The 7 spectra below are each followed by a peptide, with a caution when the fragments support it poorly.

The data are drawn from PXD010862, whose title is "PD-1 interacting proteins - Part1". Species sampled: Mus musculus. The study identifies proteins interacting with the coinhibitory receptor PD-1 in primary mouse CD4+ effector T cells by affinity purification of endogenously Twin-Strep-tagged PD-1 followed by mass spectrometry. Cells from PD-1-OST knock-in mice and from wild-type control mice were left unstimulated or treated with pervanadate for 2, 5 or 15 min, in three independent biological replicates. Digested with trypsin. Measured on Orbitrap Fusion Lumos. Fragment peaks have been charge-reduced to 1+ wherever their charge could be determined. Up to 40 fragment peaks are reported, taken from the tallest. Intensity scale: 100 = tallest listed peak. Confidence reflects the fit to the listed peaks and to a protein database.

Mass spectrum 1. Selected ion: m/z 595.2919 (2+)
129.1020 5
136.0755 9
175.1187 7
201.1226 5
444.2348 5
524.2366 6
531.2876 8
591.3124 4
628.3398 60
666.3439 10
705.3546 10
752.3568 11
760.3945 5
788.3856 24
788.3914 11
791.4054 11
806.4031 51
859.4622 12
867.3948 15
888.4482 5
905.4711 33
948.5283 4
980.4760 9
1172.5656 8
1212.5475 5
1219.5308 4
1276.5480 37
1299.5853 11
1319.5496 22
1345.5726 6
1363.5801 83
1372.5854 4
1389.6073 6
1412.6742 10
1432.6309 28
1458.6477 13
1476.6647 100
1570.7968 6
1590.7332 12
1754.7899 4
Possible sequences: no confident match

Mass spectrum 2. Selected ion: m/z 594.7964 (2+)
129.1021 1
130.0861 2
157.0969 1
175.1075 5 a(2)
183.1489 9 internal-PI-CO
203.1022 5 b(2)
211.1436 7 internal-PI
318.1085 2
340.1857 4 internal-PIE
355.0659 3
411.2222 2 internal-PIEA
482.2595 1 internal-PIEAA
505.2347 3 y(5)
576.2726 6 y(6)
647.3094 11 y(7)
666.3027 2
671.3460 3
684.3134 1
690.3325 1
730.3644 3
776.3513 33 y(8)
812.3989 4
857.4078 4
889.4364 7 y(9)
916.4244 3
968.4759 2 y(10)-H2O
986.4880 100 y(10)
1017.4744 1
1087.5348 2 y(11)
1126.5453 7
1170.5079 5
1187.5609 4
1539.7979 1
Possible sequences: {"TTPIEAASS[+27.9949]GAR": "45%", "TTPIEAAS[+27.9949]SGAR": "45%"}

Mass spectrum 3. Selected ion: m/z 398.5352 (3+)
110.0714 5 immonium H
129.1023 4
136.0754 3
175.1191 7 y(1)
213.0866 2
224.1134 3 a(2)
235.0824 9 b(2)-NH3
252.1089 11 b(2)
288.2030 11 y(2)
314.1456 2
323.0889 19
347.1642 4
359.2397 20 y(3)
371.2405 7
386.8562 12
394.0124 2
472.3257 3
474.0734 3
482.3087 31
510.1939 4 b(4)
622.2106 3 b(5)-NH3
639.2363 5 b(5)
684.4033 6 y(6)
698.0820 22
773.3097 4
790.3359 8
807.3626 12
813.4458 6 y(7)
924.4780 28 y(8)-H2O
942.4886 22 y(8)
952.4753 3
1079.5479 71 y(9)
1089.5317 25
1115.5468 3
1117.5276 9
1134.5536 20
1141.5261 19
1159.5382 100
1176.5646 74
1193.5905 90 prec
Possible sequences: {"NHEEEIT[-18.0106]ALR": "90%"}

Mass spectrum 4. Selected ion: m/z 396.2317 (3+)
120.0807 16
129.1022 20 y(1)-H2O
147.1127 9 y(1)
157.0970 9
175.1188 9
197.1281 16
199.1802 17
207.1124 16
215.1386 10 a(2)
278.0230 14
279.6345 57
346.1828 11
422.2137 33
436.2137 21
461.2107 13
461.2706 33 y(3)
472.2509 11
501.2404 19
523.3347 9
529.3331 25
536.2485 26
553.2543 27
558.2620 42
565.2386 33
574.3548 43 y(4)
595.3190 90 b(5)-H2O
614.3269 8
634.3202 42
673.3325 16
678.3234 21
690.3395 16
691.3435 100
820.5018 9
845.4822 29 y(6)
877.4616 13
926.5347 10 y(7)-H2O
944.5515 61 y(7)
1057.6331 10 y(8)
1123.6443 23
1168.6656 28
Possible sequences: {"EIVRDIK[+57.0215]EK": "55%", "EIVRDIKE[+57.0215]K": "20%"}

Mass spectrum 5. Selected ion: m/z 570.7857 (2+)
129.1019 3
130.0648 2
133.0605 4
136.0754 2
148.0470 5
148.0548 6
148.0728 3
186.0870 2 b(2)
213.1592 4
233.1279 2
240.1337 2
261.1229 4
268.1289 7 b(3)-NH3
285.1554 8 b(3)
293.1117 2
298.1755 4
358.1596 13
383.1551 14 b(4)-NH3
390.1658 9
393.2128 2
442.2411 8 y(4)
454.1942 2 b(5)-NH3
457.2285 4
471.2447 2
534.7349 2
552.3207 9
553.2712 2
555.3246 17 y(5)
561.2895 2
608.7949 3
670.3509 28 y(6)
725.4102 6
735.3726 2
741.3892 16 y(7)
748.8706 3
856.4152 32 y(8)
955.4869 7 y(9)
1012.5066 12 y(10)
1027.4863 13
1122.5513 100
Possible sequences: {"QGVDADIN[-17.0265]GLR": "70%"}

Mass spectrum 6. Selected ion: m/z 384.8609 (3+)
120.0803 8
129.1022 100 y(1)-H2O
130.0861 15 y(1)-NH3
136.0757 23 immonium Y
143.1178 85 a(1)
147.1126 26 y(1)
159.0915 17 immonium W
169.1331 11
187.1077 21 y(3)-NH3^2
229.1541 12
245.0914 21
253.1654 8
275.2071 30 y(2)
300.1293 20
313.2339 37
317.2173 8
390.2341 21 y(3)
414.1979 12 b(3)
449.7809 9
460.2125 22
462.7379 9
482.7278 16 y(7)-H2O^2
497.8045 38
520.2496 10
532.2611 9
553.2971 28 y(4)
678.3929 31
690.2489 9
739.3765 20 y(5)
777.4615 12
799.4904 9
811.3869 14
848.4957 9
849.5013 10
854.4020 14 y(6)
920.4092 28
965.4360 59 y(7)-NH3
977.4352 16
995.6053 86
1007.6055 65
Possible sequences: {"[+57.0215]-IQDWYDKK": "75%"}

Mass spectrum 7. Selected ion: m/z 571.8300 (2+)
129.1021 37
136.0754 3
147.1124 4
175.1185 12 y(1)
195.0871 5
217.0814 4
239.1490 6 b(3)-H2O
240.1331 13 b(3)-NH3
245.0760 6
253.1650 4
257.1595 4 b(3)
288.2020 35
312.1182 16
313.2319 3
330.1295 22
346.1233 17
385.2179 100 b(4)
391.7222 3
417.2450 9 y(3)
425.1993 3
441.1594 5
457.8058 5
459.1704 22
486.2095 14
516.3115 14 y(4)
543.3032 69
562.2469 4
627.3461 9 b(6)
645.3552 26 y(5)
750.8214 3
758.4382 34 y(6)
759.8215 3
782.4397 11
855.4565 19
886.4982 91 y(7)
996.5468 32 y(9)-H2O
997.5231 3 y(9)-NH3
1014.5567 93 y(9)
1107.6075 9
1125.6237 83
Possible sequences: {"KAGQLEVLER": "65%", "KAGQLEVELR": "10%"}